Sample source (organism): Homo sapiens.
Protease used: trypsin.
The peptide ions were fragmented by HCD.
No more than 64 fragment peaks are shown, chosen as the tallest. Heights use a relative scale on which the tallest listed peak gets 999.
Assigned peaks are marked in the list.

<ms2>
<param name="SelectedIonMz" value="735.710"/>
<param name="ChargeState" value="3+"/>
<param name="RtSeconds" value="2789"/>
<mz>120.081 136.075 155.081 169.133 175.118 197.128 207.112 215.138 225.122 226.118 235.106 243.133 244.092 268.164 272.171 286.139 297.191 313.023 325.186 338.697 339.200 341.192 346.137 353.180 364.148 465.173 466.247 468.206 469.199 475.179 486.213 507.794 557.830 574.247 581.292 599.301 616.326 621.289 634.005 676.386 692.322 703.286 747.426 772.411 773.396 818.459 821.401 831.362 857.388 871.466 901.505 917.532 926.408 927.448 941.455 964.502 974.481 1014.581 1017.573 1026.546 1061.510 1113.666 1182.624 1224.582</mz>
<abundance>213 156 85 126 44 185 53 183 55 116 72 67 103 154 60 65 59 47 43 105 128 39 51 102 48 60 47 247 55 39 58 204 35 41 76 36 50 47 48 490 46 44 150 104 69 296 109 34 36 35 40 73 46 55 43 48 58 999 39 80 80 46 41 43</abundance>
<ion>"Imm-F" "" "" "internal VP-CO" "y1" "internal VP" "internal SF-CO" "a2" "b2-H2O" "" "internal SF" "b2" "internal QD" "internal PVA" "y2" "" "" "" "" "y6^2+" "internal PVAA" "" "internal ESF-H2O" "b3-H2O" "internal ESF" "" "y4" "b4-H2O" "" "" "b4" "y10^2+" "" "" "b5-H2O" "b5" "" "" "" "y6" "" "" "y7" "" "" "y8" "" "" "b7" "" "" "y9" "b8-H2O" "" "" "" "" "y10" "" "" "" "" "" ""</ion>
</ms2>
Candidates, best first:
- EIQDLEESFVPVAAPLGHPR selected as M+1 (probable, 90%)
Modified residues: none | Theoretical neutral mass: 2203.1273 Da | Share of listed intensity explained: 69% | Source protein: Neugrin (NGRN, Q9NPE2) | Protein positions: 213-232 | Neutral mass: 2204.108 Da (M+1 peak) | Order taken from the database: E1-I2, Q3-D4, S8-V10, P15-L16, G17-H18